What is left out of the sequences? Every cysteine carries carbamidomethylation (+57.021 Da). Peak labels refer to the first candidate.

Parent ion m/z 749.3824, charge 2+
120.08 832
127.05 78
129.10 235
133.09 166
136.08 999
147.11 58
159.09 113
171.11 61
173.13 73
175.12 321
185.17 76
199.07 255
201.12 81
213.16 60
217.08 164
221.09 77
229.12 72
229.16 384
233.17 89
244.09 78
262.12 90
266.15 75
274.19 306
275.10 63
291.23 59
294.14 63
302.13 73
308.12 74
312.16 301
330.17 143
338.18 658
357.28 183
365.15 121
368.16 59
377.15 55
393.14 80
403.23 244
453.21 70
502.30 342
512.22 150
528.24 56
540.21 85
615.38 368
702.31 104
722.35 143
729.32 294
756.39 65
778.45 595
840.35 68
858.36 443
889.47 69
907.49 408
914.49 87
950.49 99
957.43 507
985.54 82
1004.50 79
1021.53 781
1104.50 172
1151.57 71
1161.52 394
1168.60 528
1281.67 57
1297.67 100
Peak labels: y1 175.12; y2 274.19; y3 403.23; y4 502.30; y5 615.38; y6 778.45; y7 907.49; y8 1021.53; y9 1168.60; b2 217.08; b3 330.17; y7-H2O 889.47; y8-NH3 1004.50; y9-NH3 1151.57; b2-H2O 199.07; b3-H2O 312.16; b6-H2O 702.31; SL-CO internal 173.13; IV-CO internal 185.17; SL internal 201.12; IV internal 213.16; VE internal 229.12; NE internal 244.09; FN internal 262.12; imm(F) 120.08; imm(Y) 136.08
Proposed peptide: ESLFNEYIVEVR (high)
Precursor mass error: -0.6 ppm
Matched intensity: 57%
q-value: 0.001
Precursor neutral mass: 1496.750 Da
Stretches of unproven order: E1-S2

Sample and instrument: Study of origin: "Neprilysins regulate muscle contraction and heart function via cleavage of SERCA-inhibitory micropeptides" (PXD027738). The biological source of the sample is Drosophila melanogaster. The study asks how the Drosophila endopeptidase Neprilysin 4 (Nep4) regulates SERCA-inhibitory Sarcolamban micropeptides, and through them muscle contraction and heart function. In this dataset, anti-GFP pull-downs from third instar larvae expressing GFP-tagged Nep4 in muscle were run to find interaction partners. Label-free quantification was planned against GFP-only control genotypes. Experimental condition: material: third instar larvae; genotype: mef2-Gal4 > UAS-Nep4A::roGFP (muscle overexpression of GFP-tagged Nep4); treatment: bait: Nep4A::roGFP; extract: anti-GFP pull-down, on-bead tryptic digest. The peptides result from digestion with trypsin. The instrument in this experiment was Q Exactive.